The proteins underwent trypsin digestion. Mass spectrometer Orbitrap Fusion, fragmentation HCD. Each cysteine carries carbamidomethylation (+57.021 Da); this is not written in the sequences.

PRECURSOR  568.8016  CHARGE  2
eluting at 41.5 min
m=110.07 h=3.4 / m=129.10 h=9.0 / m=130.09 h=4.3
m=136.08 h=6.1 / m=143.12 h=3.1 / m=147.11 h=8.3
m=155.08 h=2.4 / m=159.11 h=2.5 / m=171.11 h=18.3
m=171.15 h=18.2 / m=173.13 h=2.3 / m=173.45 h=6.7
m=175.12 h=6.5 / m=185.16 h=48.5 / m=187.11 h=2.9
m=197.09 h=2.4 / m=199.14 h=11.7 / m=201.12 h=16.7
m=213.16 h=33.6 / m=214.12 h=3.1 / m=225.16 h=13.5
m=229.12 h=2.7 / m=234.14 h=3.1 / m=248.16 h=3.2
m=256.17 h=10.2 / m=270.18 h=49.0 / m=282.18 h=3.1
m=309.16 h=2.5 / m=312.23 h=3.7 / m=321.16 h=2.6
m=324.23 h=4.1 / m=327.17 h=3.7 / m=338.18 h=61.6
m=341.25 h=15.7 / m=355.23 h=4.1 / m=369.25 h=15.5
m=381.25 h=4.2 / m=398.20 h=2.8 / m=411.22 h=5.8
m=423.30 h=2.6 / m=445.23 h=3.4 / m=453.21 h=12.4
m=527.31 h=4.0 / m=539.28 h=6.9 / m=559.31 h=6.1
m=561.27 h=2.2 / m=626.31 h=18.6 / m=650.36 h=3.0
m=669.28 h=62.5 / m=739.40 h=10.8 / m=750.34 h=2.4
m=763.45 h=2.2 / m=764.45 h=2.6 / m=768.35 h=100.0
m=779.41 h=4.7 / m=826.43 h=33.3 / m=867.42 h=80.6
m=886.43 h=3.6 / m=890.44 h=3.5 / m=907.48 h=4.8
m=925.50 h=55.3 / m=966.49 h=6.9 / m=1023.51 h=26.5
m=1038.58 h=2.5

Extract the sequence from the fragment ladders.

A neutral mass of 1135.589 Da follows from the precursor at m/z 568.8016 with charge 2+.

Beginning at water plus a proton (19.018), read the y ions from the C-terminus:
y1 175.12: +156.10 = R
y2 338.18: +163.06 = Y
y3 453.21: +115.03 = D
y5 669.28: +216.07 = possibly D + T, or E + S (order not shown)
y6 768.35: +99.07 = V
y7 867.42: +99.07 = V
y8 966.49: +99.07 = V
y9 1023.51: +57.02 = G
Remainder from the last y ion to MH+: 113.09 = L/I

Starting from a proton (1.007), the b series reads from the N-terminus:
b2 171.11: +170.10 = possibly A + V, or G + L/I (order not shown)
b3 270.18: +99.07 = V
b4 369.25: +99.07 = V

What the steps support is LGVVV[216.07]DYR; they leave the rest open. Each L may be isoleucine.

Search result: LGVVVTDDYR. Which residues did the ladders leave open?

216.07: TD, 216.075 by calculation
Peptide mass: 1135.587 Da (calculated).

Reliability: 99%
Ions assigned:
136.08: immonium Y
143.12: a2
171.11: b2
171.15: internal-VV-CO
173.13: internal-VT-CO
175.12: y1
199.14: internal-VV
201.12: internal-VT
256.17: internal-GVV
270.18: b3
321.16: y2-NH3
338.18: y2
341.25: a4
355.23: internal-GVVV
369.25: b4
453.21: y3
669.28: y5
750.34: y6-H2O
768.35: y6
867.42: y7
966.49: y8
1023.51: y9
Likely co-fragmented peptide: VIVSISGAYTK [z=2] - y1 147.11, b2 213.16, y2 248.16, b3 312.23, y3 411.22, y5 539.28, y6 626.31, y7 739.40, y8 826.43, y9 925.50, y10 1038.58